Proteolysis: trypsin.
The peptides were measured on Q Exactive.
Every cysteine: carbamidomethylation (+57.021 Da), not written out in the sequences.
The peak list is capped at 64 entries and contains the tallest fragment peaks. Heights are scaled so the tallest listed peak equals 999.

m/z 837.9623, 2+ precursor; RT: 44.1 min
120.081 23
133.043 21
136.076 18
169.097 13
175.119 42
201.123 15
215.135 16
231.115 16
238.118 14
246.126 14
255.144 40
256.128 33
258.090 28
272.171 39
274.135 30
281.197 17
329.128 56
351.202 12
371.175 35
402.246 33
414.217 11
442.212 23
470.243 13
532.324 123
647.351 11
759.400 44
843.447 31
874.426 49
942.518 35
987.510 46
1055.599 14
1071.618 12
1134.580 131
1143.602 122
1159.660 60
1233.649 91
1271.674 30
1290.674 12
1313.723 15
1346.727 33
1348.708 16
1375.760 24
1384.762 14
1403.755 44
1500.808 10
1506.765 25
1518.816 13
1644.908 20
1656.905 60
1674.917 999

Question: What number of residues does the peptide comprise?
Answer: Residues: 15.

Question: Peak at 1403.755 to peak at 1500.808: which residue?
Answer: Between the peaks lies a gap of 97.053, matching proline (P), for which the residue mass is 97.053.

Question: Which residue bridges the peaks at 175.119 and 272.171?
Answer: The residue matching the gap of 97.052 is proline (P), residue mass 97.053.

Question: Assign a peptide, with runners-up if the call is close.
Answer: SSVLESIVGRDFLPR, 99%

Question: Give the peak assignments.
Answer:
mz,ion
1674.917,precursor
532.324,y4
1143.602,b11
1159.660,y10
1403.755,b13
175.119,y1
255.144,y2-NH3
272.171,y2
942.518,y8-NH3
256.128,b3-H2O
843.447,y7-NH3
1271.674,y11-NH3
1375.760,a13
120.081,imm. F
1384.762,y12-NH3
1055.599,y9-NH3
1290.674,b12
647.351,y5
1500.808,b14
Looks chimeric with: APCIVFIDEIDAVGR, charge 2, m/z 837.93; its peaks: b2 169.097, b3 329.128, y4 402.246, b4 442.212, y7 759.400, y8 874.426, y9 987.510, y10 1134.580, y11 1233.649, y12 1346.727, y13 1506.765